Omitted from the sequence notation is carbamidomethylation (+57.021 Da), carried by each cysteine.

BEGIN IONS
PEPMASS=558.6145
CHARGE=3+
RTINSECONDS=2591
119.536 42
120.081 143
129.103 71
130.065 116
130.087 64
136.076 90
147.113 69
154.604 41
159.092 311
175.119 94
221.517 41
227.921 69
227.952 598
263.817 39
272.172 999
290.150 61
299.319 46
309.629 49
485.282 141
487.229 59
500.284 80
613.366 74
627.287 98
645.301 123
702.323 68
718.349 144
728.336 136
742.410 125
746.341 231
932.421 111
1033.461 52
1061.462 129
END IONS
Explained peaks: y1+ = 175.119 | y2+ = 272.172 | y4+ = 500.284 | y5+ = 613.366 | y6+ = 742.410 | b5+ = 487.229 | b7+ = 645.301 | b8+ = 746.341 | b9+ = 932.421 | b10+ = 1061.462 | b7-H2O+ = 627.287 | b8-H2O+ = 728.336 | a8+ = 718.349 | imm W = 159.092
Call: DRGSAASTWELLDPR - 0.99
Mods: none
Chemical formula: C71H112N22O25
Precursor mass error: +2.8 ppm
Intensity explained: 60%
Backbone bonds with an ion: 8 of 14
Protein match: Probable cysteine--tRNA ligase, mitochondrial (Cars2, Q8BYM8)
Residues: 527-541
Protein's organism: Mus musculus
Neutral mass: 1672.822 Da

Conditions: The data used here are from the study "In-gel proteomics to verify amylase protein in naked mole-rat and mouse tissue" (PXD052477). Species listed for the study: Mus musculus and Heterocephalus glaber. Sample conditions: extract: in-gel tryptic digest. Proteins were cut into peptides with trypsin. Setup: Orbitrap Exploris 480, HCD.